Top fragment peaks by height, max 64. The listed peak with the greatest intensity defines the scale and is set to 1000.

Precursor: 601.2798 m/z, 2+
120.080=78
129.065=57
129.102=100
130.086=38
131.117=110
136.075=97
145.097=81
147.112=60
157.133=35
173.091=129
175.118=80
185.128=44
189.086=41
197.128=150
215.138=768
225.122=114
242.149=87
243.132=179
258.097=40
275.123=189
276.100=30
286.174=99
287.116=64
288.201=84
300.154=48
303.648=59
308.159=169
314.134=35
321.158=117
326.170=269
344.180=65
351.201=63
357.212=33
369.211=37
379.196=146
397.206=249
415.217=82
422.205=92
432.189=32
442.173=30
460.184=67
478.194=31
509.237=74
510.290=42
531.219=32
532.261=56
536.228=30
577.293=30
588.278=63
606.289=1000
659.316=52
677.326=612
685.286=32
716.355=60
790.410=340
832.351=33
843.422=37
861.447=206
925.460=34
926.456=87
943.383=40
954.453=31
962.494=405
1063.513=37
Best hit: LQQFFNHHM
ID confidence: uncertain
Neutral mass: 1200.545 Da
Annotated peaks:
120.080=78 = immonium F
129.065=57 = unknown
129.102=100 = unknown
130.086=38 = unknown
131.117=110 = unknown
136.075=97 = unknown
145.097=81 = unknown
147.112=60 = unknown
157.133=35 = unknown
173.091=129 = unknown
175.118=80 = unknown
185.128=44 = unknown
189.086=41 = unknown
197.128=150 = unknown
215.138=768 = unknown
225.122=114 = b2-NH3
242.149=87 = b2
243.132=179 = unknown
258.097=40 = unknown
275.123=189 = unknown
276.100=30 = unknown
286.174=99 = unknown
287.116=64 = y2
288.201=84 = unknown
300.154=48 = unknown
303.648=59 = unknown
308.159=169 = unknown
314.134=35 = unknown
321.158=117 = unknown
326.170=269 = unknown
344.180=65 = unknown
351.201=63 = unknown
357.212=33 = unknown
369.211=37 = unknown
379.196=146 = unknown
397.206=249 = unknown
415.217=82 = unknown
422.205=92 = unknown
432.189=32 = unknown
442.173=30 = unknown
460.184=67 = unknown
478.194=31 = unknown
509.237=74 = unknown
510.290=42 = unknown
531.219=32 = unknown
532.261=56 = unknown
536.228=30 = y8-NH3²⁺
577.293=30 = unknown
588.278=63 = unknown
606.289=1000 = unknown
659.316=52 = unknown
677.326=612 = unknown
685.286=32 = y5
716.355=60 = unknown
790.410=340 = unknown
832.351=33 = y6
843.422=37 = unknown
861.447=206 = unknown
925.460=34 = unknown
926.456=87 = unknown
943.383=40 = y7-NH3
954.453=31 = unknown
962.494=405 = unknown
1063.513=37 = unknown

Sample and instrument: Organism: Mus musculus. The protease here was trypsin. The measurements used Q Exactive HF as the mass spectrometer and HCD for fragmentation.